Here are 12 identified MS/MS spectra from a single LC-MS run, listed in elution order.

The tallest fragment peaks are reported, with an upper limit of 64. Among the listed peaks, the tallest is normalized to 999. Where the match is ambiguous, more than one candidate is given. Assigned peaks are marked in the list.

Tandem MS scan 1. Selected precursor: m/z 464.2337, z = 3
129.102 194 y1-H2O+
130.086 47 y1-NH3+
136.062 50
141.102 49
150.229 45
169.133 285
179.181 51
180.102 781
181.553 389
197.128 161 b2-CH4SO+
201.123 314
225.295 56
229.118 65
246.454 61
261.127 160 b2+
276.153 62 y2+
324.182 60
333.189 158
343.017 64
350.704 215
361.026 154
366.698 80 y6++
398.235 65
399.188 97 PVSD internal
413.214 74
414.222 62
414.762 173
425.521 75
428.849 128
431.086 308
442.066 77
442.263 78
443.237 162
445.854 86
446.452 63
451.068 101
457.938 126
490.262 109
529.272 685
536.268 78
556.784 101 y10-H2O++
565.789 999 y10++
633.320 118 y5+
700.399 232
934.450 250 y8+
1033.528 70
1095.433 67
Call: LM[+15.9949]PVSDVNDKEK (prob. 99%)
PTMs: oxidation on M2; Protein's organism: Mus musculus; Observed mass: 1389.679 Da

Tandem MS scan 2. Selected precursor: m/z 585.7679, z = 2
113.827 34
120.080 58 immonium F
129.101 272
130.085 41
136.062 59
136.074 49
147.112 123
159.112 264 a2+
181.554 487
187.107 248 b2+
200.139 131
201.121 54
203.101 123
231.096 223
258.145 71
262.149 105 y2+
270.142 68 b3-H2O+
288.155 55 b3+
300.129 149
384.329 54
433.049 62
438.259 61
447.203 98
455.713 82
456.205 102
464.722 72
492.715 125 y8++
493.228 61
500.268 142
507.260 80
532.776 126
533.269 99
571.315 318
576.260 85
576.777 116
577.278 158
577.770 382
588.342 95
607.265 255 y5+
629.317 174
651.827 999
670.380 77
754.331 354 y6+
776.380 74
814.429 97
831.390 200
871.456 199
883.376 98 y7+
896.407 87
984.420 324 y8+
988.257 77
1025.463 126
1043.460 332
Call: SVTEFSEESR (prob. 99%)
PTMs: none; Protein's organism: Mus musculus; Observed mass: 1169.521 Da

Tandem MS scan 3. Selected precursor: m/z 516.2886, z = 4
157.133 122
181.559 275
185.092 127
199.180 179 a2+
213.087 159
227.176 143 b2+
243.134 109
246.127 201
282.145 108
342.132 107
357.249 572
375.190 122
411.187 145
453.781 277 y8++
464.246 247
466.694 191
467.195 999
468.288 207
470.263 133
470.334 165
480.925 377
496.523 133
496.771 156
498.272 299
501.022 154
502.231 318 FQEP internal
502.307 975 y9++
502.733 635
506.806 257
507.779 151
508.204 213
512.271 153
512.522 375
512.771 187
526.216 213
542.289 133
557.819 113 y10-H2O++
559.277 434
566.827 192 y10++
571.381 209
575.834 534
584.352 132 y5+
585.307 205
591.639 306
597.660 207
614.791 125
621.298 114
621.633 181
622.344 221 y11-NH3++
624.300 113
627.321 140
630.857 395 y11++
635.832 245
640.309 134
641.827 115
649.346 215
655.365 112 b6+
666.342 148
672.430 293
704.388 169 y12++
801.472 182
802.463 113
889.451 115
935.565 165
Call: ILEPTTFQEPPPKPSRPK (prob. 90%)
PTMs: none; Protein's organism: Mus musculus; Observed mass: 2061.125 Da

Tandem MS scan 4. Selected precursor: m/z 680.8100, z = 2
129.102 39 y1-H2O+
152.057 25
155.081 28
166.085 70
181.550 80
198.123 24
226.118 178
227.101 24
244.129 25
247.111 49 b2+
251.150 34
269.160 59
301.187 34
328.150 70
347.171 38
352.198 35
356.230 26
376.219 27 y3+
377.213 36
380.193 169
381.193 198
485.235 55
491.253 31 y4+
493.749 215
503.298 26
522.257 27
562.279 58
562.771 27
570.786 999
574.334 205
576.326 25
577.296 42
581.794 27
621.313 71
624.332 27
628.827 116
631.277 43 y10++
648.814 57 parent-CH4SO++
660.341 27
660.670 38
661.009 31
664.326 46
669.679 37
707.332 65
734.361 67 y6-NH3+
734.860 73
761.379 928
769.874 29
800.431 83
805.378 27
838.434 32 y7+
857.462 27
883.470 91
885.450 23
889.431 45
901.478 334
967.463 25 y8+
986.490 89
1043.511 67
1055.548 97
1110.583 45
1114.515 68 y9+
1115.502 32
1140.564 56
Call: VM[+15.9949]M[+15.9949]ESFIDTQK (prob. 90%)
PTMs: oxidation on M2 and oxidation on M3; Protein's organism: Mus musculus; Observed mass: 1359.605 Da
Another precursor seems to contribute: KVQFAPETPGPQPSAETTR/3 at m/z 681.02, with b3+ = 356.230; y3+ = 377.213; b4+ = 503.298; b5+ = 574.334; y5+ = 577.296; y6+ = 664.326; y7+ = 761.379; b7+ = 800.431; b8+ = 901.478; y9+ = 986.490; y10+ = 1043.511; b10+ = 1055.548; y11+ = 1140.564

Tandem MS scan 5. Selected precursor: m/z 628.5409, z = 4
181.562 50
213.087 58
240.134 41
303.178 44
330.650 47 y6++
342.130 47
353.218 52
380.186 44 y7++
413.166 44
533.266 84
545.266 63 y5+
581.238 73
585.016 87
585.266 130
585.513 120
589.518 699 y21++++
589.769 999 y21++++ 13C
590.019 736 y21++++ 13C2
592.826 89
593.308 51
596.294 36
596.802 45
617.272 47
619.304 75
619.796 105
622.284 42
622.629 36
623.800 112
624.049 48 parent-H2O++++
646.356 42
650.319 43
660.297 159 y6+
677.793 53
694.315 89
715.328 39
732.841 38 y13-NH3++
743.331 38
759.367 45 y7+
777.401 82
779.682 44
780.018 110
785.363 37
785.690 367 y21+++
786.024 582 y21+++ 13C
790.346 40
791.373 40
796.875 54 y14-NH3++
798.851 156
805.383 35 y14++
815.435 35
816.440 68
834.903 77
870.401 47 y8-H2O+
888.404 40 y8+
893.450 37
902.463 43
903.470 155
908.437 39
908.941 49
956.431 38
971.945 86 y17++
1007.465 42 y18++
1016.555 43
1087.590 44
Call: GVPDEAGFEQQNHTLEVDSSSHK (prob. 90%)
PTMs: none; Protein's organism: Mus musculus; Observed mass: 2510.134 Da

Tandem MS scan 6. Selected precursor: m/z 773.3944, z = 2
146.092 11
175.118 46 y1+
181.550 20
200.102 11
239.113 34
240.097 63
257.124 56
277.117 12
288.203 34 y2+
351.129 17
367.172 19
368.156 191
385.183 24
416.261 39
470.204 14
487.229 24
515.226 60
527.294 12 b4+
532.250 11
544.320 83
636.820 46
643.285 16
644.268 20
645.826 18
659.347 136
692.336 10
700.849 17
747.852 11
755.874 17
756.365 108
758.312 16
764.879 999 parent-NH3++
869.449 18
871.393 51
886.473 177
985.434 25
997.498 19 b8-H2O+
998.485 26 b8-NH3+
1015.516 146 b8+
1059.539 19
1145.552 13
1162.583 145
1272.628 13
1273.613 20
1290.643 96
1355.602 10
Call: LRQENKDMENLR (prob. 90%)
PTMs: none; Protein's organism: Mus musculus; Observed mass: 1544.774 Da
Another precursor seems to contribute: QQQFENLDQQLR/2 at m/z 773.89, with b2+ = 257.124; b3+ = 385.183; y3+ = 416.261; b4+ = 532.250; y4+ = 544.320; y5+ = 659.347; y7+ = 886.473; y9+ = 1162.583; y10+ = 1290.643

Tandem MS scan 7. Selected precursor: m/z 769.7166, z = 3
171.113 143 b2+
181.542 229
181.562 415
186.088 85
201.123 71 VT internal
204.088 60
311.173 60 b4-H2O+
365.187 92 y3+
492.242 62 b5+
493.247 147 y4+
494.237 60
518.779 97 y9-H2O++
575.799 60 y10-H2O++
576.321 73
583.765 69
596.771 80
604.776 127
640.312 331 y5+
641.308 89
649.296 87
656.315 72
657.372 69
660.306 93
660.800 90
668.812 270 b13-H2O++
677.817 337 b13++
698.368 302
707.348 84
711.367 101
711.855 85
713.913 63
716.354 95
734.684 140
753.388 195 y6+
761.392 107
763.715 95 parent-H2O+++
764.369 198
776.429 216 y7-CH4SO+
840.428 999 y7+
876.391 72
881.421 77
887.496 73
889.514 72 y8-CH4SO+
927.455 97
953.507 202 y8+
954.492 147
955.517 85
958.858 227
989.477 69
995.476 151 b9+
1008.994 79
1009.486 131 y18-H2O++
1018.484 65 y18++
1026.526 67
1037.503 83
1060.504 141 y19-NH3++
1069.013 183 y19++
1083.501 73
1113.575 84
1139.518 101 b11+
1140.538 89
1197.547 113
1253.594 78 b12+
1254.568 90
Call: AVTGYKDPYSGNTISLFQAM[+15.9949]K (prob. 99%)
PTMs: oxidation on M20; Protein's organism: Mus musculus; Observed mass: 2306.128 Da

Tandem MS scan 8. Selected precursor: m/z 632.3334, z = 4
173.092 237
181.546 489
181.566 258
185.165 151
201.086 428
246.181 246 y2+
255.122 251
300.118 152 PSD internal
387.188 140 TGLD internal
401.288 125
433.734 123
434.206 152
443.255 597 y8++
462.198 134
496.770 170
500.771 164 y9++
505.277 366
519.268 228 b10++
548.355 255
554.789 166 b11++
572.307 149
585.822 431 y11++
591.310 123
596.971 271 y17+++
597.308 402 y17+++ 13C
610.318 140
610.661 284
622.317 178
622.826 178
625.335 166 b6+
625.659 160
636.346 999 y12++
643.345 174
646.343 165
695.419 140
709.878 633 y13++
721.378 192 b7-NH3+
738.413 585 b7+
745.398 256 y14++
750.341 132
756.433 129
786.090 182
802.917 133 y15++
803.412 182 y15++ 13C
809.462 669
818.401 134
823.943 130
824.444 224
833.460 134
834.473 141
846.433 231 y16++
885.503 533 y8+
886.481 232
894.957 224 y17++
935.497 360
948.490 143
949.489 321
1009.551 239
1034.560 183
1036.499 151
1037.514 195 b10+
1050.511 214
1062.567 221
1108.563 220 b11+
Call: NGPLKDIPSDAFTGLDPLGDKEVK (prob. 90%)
PTMs: none; Protein's organism: Mus musculus; Observed mass: 2525.304 Da

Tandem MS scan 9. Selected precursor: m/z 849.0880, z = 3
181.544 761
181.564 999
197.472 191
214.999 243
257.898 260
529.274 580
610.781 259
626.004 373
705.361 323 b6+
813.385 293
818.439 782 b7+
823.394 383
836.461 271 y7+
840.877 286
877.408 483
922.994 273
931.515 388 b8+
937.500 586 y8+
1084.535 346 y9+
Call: KYNDALIISEDAQM[+15.9949]TDALNYLK (prob. 90%)
PTMs: oxidation on M14; Protein's organism: Mus musculus; Observed mass: 2544.242 Da

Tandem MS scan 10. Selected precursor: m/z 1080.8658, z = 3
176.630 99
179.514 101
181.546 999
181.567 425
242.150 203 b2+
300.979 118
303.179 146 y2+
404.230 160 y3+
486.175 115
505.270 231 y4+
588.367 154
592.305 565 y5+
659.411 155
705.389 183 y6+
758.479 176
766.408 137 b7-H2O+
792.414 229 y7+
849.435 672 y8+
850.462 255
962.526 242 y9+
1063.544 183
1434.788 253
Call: LQVQDVTLGDGNTYVC[+57.0215]TAQNTLGSISTTQR (prob. 90%)
PTMs: carbamidomethylation on C16; Protein's organism: Mus musculus; Observed mass: 3239.576 Da

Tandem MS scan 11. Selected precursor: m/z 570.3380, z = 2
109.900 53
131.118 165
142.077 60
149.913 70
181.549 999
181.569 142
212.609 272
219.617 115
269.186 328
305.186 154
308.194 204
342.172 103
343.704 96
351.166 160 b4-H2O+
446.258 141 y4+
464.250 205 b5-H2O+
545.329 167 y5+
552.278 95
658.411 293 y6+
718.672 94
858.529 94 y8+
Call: [-17.0265]-QAVSLIVAVEK (prob. 90%)
PTMs: cyclisation to pyroglutamate on the N-terminus; Protein's organism: Mus musculus; Observed mass: 1138.661 Da

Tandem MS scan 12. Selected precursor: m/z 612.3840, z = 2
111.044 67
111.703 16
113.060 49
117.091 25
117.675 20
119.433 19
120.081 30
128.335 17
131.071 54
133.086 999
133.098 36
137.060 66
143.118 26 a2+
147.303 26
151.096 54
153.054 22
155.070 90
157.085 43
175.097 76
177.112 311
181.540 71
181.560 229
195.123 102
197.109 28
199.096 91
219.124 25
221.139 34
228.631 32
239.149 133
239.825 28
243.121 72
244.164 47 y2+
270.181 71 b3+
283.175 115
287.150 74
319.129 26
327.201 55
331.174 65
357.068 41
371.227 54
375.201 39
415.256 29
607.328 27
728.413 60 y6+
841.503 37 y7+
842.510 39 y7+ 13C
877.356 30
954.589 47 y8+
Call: GIVLLEELLPK (prob. 90%)
PTMs: none; Protein's organism: Mus musculus; Observed mass: 1222.753 Da

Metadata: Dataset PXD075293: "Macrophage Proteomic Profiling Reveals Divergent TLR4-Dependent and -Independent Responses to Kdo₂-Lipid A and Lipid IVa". This sample is of Mus musculus origin. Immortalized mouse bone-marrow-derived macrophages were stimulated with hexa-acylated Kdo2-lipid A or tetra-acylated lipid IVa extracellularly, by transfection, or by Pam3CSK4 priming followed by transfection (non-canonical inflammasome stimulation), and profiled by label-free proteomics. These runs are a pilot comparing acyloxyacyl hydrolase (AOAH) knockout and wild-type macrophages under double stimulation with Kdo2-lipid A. Sample conditions: strain: immortalized bone-marrow-derived macrophages (iBMDM); material: cells; genotype: wild type; treatment: Pam3CSK4 priming then transfected Kdo2-lipid A (double stimulation); time: 6 h priming then 24 h transfection. Peptides were produced with trypsin as the protease. Instrument used: LTQ Orbitrap Elite. Fragmentation used: HCD.